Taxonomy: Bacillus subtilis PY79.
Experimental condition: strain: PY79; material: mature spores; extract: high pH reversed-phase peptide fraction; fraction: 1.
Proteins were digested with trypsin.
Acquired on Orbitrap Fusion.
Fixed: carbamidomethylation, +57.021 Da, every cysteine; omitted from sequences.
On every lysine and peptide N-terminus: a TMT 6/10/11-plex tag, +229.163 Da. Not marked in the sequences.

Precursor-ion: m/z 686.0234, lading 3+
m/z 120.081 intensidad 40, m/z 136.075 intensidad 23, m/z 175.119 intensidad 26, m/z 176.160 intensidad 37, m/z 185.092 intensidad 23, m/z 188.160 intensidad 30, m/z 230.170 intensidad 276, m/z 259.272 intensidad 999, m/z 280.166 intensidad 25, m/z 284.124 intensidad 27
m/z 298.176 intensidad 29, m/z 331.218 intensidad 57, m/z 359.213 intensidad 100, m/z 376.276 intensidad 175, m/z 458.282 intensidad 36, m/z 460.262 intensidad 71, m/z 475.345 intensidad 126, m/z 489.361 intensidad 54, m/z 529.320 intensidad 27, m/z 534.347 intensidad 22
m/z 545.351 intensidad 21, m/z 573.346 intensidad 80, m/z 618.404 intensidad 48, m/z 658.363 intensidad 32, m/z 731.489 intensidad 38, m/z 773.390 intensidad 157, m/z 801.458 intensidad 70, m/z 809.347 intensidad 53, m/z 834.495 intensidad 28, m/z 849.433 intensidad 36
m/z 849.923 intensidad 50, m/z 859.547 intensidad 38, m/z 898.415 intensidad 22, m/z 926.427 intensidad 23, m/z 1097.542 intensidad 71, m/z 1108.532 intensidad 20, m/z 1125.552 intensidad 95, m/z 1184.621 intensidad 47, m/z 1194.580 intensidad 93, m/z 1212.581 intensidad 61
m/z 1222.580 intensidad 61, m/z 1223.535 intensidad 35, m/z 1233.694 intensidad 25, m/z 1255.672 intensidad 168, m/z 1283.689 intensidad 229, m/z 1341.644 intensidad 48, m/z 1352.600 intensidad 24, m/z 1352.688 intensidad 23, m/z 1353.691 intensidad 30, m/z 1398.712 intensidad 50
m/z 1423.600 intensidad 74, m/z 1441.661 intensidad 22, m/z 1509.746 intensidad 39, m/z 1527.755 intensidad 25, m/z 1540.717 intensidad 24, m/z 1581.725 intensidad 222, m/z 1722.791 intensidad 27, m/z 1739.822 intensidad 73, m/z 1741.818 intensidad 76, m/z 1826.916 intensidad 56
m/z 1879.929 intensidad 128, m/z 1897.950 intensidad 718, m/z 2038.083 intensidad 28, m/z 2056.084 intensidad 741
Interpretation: EVAEDVAQEFPDVK with a sodium ion in place of a proton (+21.982 Da); the site is not settled
Assignment confidence: 0.90
What each peak is: F immonium at 120.081, cleaved tag at 230.170, a1 at 331.218, b1 at 359.213, y1 at 376.276, b2 at 458.282, y2 at 475.345, b3 at 529.320, y3-NH3 at 573.346, b4 at 658.363, b5 at 773.390, y5 at 834.495, y13^2+ at 849.433, y8 at 1184.621, a9 at 1194.580, b9 at 1222.580, y9 at 1283.689, y10 at 1398.712, y11-H2O at 1509.746, y11 at 1527.755, b12 at 1581.725